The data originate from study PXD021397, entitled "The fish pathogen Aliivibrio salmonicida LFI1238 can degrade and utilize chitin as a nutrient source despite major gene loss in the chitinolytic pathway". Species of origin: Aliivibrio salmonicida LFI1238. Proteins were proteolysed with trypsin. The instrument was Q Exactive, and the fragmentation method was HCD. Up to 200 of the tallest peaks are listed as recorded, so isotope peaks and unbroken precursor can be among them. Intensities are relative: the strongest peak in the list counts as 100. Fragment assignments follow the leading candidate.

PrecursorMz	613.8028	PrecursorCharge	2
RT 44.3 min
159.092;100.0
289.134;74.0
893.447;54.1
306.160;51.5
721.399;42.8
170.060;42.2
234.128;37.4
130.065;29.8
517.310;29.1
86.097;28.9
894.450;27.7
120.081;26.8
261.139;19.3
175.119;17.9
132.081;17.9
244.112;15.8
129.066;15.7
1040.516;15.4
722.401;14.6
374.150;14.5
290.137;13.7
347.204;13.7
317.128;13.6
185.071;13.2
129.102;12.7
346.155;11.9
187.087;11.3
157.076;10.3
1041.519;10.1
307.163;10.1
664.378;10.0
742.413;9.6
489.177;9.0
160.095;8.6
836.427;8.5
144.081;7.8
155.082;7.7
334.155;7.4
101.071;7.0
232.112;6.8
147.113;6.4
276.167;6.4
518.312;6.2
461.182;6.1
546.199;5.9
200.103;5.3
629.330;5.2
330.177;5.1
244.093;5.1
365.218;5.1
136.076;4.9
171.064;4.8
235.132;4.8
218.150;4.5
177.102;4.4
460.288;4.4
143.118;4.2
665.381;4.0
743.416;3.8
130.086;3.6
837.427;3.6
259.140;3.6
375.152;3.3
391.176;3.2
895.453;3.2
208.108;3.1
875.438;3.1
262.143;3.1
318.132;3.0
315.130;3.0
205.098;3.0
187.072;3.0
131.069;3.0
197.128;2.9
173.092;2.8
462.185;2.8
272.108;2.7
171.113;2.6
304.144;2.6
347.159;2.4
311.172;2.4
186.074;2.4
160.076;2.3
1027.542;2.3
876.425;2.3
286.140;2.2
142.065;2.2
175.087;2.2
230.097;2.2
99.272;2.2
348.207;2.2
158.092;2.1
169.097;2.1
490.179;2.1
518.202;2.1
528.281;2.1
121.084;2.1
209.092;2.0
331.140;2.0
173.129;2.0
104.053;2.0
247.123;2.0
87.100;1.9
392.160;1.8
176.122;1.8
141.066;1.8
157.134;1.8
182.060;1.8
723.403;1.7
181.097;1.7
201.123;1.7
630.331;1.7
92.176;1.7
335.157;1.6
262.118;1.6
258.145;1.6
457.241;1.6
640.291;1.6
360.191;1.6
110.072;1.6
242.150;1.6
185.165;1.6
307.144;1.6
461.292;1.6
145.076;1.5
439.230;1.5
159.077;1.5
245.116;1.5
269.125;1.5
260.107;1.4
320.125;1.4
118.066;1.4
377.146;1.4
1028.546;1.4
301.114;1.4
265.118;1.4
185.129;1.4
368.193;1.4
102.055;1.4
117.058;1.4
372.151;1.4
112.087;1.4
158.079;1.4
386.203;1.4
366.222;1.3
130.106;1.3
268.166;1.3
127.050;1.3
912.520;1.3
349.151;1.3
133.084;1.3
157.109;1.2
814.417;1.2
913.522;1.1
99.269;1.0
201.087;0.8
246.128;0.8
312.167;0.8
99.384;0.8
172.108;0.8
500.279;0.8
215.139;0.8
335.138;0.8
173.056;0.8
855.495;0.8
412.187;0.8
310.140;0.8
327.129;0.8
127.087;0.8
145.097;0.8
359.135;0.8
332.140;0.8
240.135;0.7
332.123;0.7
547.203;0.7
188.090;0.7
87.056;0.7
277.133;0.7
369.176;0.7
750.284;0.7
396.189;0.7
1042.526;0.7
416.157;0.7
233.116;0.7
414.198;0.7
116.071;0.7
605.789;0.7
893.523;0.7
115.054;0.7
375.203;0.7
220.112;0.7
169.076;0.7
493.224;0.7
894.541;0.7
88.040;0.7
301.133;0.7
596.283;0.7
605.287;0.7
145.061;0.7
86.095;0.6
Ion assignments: imm(L/I) (86.097), imm(L/I) iso1 (87.100), imm(D) (88.040), imm(R-17) (112.087), imm(F) (120.081), imm(F) iso1 (121.084), GI-28 internal (143.118), GD-28 internal (145.061), AT-28 internal (145.097), AT-18 internal (155.082), y1-18 (157.109), IA-28 internal (157.134), y1-17 (158.092), imm(W) (159.092), imm(W) iso1 (160.095), GI internal (171.113), GD internal (173.056), AT internal (173.092), y1 (175.119), y1 iso1 (176.122), FG-28 internal (177.102), IA internal (185.129), FG internal (205.098), GIA internal (242.150), y2-17 (259.140), GFG internal (262.118), y2 (276.167), a2 (306.160), a2 iso1 (307.163), FGD internal (320.125), y3-17 (330.177), b2 (334.155), b2 iso1 (335.157), y3 (347.204), y3 iso1 (348.207), GFGI internal (375.203), FGDG internal (377.146), b3 (391.176), y4 (460.288), y4 iso1 (461.292), y5-17 (500.279), y5 (517.310), y5 iso1 (518.312), parent-17^2+ (605.287), parent-17^2+ iso1 (605.789), y6 (664.378), y6 iso1 (665.381), y7 (721.399), y7 iso1 (722.401), y7 iso2 (723.403), y8 (836.427), y8 iso1 (837.427), y9-18 (875.438), y9-17 (876.425), y9 (893.447), y9 iso1 (894.450), y9 iso2 (895.453), y10 (1040.516), y10 iso1 (1041.519), y10 iso2 (1042.526)
Top hit: WFGDGFGIATR [firm]
Mods: none
Theoretical neutral mass: 1225.5880 Da
Precursor error: +2.5 ppm
Explained intensity: 48%
Bond coverage: 10 of 10
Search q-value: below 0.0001
Organism: Aliivibrio salmonicida
Measured neutral mass: 1225.591 Da
Order not shown by the fragments: none
Probably mixed in: AGADGILTYFAK (2+, m/z 613.83): b2 (129.066), y1 (147.113), b3 (200.103), y2 (218.150), b4 (315.130), y3 (365.218), b5 (372.151), y4 (528.281), y5 (629.330), y6 (742.413), y7 (855.495), y8 (912.520), y9 (1027.542)